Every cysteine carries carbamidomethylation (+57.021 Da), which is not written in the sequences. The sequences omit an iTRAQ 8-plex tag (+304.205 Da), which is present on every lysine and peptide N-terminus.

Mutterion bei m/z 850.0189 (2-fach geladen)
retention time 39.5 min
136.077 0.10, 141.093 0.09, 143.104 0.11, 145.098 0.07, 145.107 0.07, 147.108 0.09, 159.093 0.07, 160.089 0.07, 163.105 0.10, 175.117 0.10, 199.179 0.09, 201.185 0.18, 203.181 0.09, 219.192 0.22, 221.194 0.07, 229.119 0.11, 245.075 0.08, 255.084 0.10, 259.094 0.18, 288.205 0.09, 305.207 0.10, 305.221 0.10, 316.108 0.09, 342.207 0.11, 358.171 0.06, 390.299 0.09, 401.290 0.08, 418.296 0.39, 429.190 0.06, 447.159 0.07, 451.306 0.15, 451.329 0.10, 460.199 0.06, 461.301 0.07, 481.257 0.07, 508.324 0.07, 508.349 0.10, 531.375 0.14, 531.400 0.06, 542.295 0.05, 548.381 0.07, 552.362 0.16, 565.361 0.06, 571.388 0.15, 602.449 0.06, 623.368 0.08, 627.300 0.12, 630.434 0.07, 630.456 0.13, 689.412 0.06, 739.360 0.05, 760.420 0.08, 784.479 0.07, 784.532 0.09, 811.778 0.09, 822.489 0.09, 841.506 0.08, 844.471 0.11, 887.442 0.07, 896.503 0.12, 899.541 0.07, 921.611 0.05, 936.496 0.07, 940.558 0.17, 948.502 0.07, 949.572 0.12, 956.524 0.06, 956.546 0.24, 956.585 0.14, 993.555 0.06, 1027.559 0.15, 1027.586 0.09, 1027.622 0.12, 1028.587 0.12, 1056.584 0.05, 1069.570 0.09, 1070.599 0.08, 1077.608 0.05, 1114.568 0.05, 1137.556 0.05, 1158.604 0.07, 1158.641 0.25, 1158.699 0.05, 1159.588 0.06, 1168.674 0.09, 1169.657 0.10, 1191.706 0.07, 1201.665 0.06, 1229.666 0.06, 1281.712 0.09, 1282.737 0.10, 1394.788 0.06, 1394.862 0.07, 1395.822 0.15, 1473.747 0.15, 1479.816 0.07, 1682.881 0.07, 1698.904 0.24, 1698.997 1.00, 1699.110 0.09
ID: ILVFAVEDGK
How sure: 0.90
Mods: only the fixed ones; Chemical formula: C65[13C]14H131N17[15N]2O21; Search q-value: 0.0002
Fragment annotation: a1 (390.299) | b1 (418.296) | y2 (508.349) | b2 (531.375) | a3 (602.449) | y3 (623.368) | b3 (630.456) | precursor-NH3^2 (841.506) | y7 (1069.570) | y8 (1168.674) | b8 (1191.706) | y9 (1281.712)

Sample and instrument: Taxon: Arachis hypogaea. Conditions of this sample: run type: fraction series; material: shell; extract: high-pH reversed-phase peptide fraction; itraq channels: mixed treatment conditions. Digestion was done with trypsin. Data were collected on TripleTOF 5600.